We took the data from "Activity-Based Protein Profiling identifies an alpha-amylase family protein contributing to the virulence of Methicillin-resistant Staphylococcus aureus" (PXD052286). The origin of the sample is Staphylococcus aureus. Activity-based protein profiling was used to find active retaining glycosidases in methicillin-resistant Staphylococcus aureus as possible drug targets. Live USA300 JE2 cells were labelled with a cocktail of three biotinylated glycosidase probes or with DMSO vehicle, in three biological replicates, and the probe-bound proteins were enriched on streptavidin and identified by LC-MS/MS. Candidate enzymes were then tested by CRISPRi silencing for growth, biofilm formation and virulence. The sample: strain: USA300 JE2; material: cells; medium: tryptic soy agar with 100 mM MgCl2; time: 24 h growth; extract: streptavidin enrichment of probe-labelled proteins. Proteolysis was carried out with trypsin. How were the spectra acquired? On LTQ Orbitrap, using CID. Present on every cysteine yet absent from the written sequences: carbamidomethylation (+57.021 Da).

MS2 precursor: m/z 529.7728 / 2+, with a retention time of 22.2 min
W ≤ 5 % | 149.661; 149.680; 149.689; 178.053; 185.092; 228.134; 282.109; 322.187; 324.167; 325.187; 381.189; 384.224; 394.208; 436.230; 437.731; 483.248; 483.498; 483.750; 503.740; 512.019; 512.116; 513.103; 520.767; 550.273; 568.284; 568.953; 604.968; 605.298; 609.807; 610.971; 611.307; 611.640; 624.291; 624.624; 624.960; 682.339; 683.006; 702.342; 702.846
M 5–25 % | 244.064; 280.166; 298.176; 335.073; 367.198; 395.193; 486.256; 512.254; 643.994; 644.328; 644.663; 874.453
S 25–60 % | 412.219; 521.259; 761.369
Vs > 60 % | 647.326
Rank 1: SPLNPNNFR (prob. 0.99)
Mods: none | Precursor error: +0.5 ppm | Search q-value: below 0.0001 | Protein: Putative formate dehydrogenase SAV2309 (SAV2309, Q931G2) | Protein positions: 945-953 | Residues the ladder does not order: F8-R9
Peak labels: 185.092 b2, 228.134 internal LN, 280.166 b3-H2O, 298.176 b3, 322.187 y2, 324.167 y5++, 325.187 internal PLN, 381.189 y6++, 384.224 a4, 394.208 b4-H2O, 395.193 b4-NH3, 412.219 b4, 436.230 y3, 437.731 y7++, 486.256 y8++, 520.767 p-H2O++, 521.259 p-NH3++, 550.273 y4, 605.298 b6-H2O, 647.326 y5, 761.369 y6, 874.453 y7